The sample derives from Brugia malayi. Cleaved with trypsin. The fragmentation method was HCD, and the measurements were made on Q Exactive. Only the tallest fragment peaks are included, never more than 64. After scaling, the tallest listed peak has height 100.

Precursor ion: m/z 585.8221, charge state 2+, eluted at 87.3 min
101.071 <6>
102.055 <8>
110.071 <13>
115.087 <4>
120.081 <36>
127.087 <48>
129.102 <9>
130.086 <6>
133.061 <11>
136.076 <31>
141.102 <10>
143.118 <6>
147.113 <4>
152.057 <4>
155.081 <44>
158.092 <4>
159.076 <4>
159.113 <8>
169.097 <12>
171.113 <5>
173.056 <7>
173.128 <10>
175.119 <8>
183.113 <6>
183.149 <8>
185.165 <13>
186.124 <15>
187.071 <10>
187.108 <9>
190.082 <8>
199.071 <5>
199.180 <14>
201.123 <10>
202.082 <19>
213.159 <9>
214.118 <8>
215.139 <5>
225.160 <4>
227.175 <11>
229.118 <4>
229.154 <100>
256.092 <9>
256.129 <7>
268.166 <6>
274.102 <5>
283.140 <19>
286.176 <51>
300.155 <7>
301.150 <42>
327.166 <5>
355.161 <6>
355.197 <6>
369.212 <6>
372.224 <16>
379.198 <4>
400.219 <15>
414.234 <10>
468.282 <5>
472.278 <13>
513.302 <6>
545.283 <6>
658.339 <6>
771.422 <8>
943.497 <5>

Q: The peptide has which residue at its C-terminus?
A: The residue is leucine or isoleucine (L/I).

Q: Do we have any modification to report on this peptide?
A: No, nothing to report.

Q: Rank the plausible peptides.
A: VSNVLGESVGPL
ID confidence: secure, 99%
Competing matches: -

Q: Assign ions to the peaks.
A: 102.055 [immonium E], 159.113 [a2], 169.097 [b2-H2O], 187.108 [b2], 229.154 [y2], 256.092 [internal GES-H2O], 268.166 [y3-H2O], 274.102 [internal GES], 283.140 [b3-H2O], 286.176 [y3], 300.155 [internal LGE], 301.150 [b3], 372.224 [a4], 400.219 [b4], 414.234 [internal SNVL], 472.278 [y5], 513.302 [b5], 658.339 [y7], 771.422 [y8]

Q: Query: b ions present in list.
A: b2, b3, b4 and b5.